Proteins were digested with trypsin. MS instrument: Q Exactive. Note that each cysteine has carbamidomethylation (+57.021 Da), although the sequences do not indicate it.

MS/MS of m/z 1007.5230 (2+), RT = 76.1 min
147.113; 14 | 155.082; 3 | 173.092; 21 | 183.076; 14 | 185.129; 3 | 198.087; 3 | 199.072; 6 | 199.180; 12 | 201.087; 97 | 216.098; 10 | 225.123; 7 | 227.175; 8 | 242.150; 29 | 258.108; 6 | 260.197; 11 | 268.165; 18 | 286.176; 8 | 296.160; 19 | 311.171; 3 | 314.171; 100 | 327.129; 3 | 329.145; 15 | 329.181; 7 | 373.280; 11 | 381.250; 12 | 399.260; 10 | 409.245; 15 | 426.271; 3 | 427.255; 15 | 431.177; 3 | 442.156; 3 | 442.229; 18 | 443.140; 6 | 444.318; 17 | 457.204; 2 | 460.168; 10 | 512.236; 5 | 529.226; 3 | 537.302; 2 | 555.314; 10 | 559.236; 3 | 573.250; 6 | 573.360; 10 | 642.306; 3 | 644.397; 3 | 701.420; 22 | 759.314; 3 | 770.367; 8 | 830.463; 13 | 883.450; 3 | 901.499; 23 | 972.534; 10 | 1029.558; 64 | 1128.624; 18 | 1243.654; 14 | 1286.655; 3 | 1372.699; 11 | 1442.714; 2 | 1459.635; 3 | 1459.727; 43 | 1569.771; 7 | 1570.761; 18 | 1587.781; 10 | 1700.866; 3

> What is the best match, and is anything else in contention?
EAIIQSEDVGAAEGAEALIK
Conf.: 99%

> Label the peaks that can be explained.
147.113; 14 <y1> | 155.082; 3 <n/a> | 173.092; 21 <a2> | 183.076; 14 <b2-H2O> | 185.129; 3 <internal AI> | 198.087; 3 <internal QS-H2O> | 199.072; 6 <n/a> | 199.180; 12 <internal II-CO> | 201.087; 97 <b2> | 216.098; 10 <internal QS> | 225.123; 7 <n/a> | 227.175; 8 <internal II> | 242.150; 29 <internal IQ> | 258.108; 6 <internal AEG> | 260.197; 11 <y2> | 268.165; 18 <n/a> | 286.176; 8 <a3> | 296.160; 19 <b3-H2O> | 311.171; 3 <internal IQS-H2O> | 314.171; 100 <b3> | 327.129; 3 <n/a> | 329.145; 15 <internal GAAE> | 329.181; 7 <internal IQS> | 373.280; 11 <y3> | 381.250; 12 <n/a> | 399.260; 10 <a4> | 409.245; 15 <b4-H2O> | 426.271; 3 <internal AIIQ> | 427.255; 15 <b4> | 431.177; 3 <internal SEDV> | 442.156; 3 <n/a> | 442.229; 18 <n/a> | 443.140; 6 <n/a> | 444.318; 17 <y4> | 457.204; 2 <n/a> | 460.168; 10 <internal QSED> | 512.236; 5 <n/a> | 529.226; 3 <n/a> | 537.302; 2 <b5-H2O> | 555.314; 10 <b5> | 559.236; 3 <n/a> | 573.250; 6 <n/a> | 573.360; 10 <y5> | 642.306; 3 <n/a> | 644.397; 3 <y6> | 701.420; 22 <y7> | 759.314; 3 <n/a> | 770.367; 8 <n/a> | 830.463; 13 <y8> | 883.450; 3 <n/a> | 901.499; 23 <y9> | 972.534; 10 <y10> | 1029.558; 64 <y11> | 1128.624; 18 <y12> | 1243.654; 14 <y13> | 1286.655; 3 <n/a> | 1372.699; 11 <y14> | 1442.714; 2 <n/a> | 1459.635; 3 <n/a> | 1459.727; 43 <y15> | 1569.771; 7 <y16-H2O> | 1570.761; 18 <y16-NH3> | 1587.781; 10 <y16> | 1700.866; 3 <y17>